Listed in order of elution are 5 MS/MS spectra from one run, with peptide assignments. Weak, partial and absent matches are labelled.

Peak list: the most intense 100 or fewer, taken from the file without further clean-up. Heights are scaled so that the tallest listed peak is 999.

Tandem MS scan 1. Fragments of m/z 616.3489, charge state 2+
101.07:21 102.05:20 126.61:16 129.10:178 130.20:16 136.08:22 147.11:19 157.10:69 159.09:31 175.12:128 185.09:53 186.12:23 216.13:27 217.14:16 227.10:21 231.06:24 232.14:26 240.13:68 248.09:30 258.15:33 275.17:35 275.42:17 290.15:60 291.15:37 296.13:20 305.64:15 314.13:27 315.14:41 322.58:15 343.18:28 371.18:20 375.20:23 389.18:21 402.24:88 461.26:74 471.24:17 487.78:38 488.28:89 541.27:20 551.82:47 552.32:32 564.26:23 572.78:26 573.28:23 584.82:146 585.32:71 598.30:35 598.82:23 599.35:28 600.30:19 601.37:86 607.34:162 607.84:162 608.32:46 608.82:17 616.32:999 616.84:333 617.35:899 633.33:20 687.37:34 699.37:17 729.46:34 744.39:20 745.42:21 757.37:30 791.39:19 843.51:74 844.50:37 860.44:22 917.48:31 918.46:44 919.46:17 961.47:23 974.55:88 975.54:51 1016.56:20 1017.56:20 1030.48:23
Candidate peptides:
1. EKMNKILAER (firm)
Modifications: none | Molecular formula: C52H94N16O16S | Bonds covered: 8 of 9 | Protein: ATP-dependent Clp protease proteolytic subunit (clpP, A0A8S0WKV6) | Residues: 152-161 | Order taken from the database: A8-E9
Assignments:
175.12 → y1
375.20 → y3
488.28 → y4
601.37 → y5
729.46 → y6
843.51 → y7
974.55 → y8
487.78 → y8++
551.82 → y9++
258.15 → b2
389.18 → b3
744.39 → b6
240.13 → b2-H2O
371.18 → b3-H2O
102.05 → a1
607.34 → precursor-H2O++
552.32 → y9++ 13C

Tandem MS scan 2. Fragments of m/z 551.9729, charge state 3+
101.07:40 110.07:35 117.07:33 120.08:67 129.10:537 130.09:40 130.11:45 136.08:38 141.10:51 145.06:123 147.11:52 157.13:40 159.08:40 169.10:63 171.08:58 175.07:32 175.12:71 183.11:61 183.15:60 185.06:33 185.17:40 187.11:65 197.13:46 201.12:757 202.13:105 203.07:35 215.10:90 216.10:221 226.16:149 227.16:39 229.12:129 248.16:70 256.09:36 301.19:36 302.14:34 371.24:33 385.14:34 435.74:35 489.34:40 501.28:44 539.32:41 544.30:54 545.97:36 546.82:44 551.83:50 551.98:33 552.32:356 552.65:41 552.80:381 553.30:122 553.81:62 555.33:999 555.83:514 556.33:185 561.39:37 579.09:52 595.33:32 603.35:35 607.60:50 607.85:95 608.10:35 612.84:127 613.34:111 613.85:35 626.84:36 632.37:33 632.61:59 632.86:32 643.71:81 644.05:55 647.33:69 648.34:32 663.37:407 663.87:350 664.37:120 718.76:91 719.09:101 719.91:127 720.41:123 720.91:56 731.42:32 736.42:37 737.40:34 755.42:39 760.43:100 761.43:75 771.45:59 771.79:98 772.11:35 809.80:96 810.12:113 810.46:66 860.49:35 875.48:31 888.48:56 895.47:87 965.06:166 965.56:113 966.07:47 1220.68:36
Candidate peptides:
1. SGALTDPAAETVRIPR (good)
Modifications: none | Molecular formula: C70H120N22O24 | Bonds covered: 7 of 15 | Protein: Methyltransferase (DEACI_1356, A0A8S0W2U9) | Residues: 52-67 | Order taken from the database: S1-G2, P7-E10, T11-P15
Assignments:
175.12 → y1
371.24 → y6++
555.33 → y10++
612.84 → y11++
663.37 → y12++
719.91 → y13++
755.42 → y14++
145.06 → b2
216.10 → b3
546.82 → y10-NH3++
117.07 → a2
545.97 → precursor-H2O+++
555.83 → y10++ 13C
556.33 → y10++ 13C2
613.34 → y11++ 13C
613.85 → y11++ 13C2
663.87 → y12++ 13C
664.37 → y12++ 13C2
720.41 → y13++ 13C
720.91 → y13++ 13C2

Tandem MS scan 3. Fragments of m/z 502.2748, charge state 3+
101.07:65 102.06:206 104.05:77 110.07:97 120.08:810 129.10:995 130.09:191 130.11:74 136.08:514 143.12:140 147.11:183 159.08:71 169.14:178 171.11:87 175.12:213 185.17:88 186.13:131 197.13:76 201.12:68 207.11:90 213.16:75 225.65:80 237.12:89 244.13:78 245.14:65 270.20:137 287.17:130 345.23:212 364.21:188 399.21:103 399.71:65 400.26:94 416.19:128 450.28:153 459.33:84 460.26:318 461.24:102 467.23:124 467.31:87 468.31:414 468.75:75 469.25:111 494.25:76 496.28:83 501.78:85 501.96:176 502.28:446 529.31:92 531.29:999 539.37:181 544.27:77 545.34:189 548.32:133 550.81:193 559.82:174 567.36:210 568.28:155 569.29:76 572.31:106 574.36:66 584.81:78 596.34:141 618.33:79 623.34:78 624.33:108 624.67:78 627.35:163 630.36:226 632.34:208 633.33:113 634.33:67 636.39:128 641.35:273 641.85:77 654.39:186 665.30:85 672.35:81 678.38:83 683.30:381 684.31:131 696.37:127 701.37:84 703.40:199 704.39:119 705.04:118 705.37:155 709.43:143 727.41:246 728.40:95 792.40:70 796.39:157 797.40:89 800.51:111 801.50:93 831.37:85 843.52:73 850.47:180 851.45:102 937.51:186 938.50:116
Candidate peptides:
1. KLPQELIDTYER (good)
Modifications: none | Molecular formula: C67H109N17O22 | Bonds covered: 6 of 11 | Protein: Universal stress protein (DEACI_1018, A0A8S0Y263) | Residues: 164-175 | Order taken from the database: K1-E5, Y10-E11
Assignments:
175.12 → y1
467.23 → y3
568.28 → y4
683.30 → y5
796.39 → y6
596.34 → b5
709.43 → b6
101.07 → imm. Q
102.06 → imm. E
136.08 → imm. Y
684.31 → y5 13C
Further peaks fit a co-eluting peptide: RLPTVSFEDKLAK (3+, m/z 501.96): y1 147.11, b2 270.20, y4 459.33, b5 567.36, y5 574.36, b6 654.39, y6 703.40, y7 850.47, y8 937.51

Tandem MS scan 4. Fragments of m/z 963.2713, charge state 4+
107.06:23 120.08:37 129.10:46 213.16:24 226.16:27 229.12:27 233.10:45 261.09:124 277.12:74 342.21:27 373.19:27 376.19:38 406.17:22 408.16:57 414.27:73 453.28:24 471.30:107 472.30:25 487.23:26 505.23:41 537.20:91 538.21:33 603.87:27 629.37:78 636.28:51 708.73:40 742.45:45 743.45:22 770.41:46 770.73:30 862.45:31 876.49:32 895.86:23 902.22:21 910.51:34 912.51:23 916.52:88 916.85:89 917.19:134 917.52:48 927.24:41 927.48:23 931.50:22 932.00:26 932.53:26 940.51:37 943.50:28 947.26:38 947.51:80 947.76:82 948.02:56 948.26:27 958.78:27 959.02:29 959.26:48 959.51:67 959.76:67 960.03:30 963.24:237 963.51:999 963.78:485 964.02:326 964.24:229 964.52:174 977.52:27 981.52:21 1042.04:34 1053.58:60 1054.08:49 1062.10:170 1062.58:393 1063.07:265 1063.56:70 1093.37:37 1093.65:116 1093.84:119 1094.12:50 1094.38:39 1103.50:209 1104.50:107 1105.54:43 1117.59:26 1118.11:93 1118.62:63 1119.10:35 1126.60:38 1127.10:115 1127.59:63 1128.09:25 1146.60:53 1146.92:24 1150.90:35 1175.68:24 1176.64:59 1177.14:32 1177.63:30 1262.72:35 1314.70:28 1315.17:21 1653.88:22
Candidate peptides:
1. SGGERIDATTDPKGAVANLVEKVFQENIIM(+15.99)VHPAVK (tentative)
Assignments:
414.27 → y4
910.51 → y8
916.52 → y25+++
487.23 → b5
1103.50 → b11
927.48 → b19++
770.41 → b23+++
129.10 → y1-H2O
876.49 → y15-NH3++
940.51 → y16-H2O++
1146.60 → b23-NH3++
947.26 → precursor-CH4SO++++
958.78 → precursor-H2O++++
959.02 → precursor-NH3++++
120.08 → imm. F
916.85 → y25+++ 13C
917.19 → y25+++ 13C2
917.52 → y25+++ 13C3
947.51 → precursor-CH4SO++++ 13C
947.76 → precursor-CH4SO++++ 13C2
948.02 → precursor-CH4SO++++ 13C3
959.26 → precursor-NH3++++ 13C
959.51 → precursor-NH3++++ 13C2
959.76 → precursor-NH3++++ 13C3
1104.50 → b11 13C
Further peaks fit a co-eluting peptide: MEFEVEPFQNFVQGNHLVIGTPGIGK (3+, m/z 963.16): b2 261.09, b3 408.16, y5 471.30, b4 537.20, y7 629.37, y8 742.45

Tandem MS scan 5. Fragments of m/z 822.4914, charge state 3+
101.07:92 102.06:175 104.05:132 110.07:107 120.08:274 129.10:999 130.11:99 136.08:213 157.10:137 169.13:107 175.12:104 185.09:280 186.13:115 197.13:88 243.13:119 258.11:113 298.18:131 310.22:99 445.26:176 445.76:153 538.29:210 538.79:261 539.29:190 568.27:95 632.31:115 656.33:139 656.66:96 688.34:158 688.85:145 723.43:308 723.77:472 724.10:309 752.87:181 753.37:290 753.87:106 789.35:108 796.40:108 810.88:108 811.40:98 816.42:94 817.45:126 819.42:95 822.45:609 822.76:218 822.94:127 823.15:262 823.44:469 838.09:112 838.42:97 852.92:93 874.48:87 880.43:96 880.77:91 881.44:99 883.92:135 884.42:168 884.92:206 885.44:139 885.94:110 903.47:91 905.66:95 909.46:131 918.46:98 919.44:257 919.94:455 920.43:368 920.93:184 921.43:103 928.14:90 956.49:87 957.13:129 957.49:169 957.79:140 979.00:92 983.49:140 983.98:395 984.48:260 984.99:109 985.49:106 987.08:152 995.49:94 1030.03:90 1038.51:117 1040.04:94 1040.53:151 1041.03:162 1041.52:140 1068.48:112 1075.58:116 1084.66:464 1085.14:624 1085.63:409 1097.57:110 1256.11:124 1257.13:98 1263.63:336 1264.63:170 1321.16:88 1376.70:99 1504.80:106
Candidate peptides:
1. SPIPVLLIKKLPQELIDTYER (firm)
Modifications: none | Molecular formula: C115H193N27O32 | Bonds covered: 10 of 20 | Protein: Universal stress protein (DEACI_1018, A0A8S0Y263) | Residues: 155-175 | Order taken from the database: S1-P2, P4-K9, P12-Q13, I16-D17, T18-E20
Assignments:
175.12 → y1
568.27 → y4
796.40 → y6
909.46 → y7
1038.51 → y8
1263.63 → y10
632.31 → y10++
1376.70 → y11
1504.80 → y12
1084.66 → y18++
723.43 → y18+++
185.09 → b2
298.18 → b3
157.10 → a2
101.07 → imm. Q
102.06 → imm. E
136.08 → imm. Y
723.77 → y18+++ 13C
724.10 → y18+++ 13C2
1264.63 → y10 13C

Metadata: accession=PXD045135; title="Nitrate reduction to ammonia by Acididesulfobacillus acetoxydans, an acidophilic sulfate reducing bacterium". Sample origin: Acididesulfobacillus acetoxydans. The sample: strain: DSM 29876; material: cells; medium: anoxic basal medium with glycerol and yeast extract; time: mid-exponential phase; treatment: sulfate as electron acceptor (20 mM sulfate). The enzyme used for digestion was trypsin. Measured on Orbitrap Exploris 480 (HCD).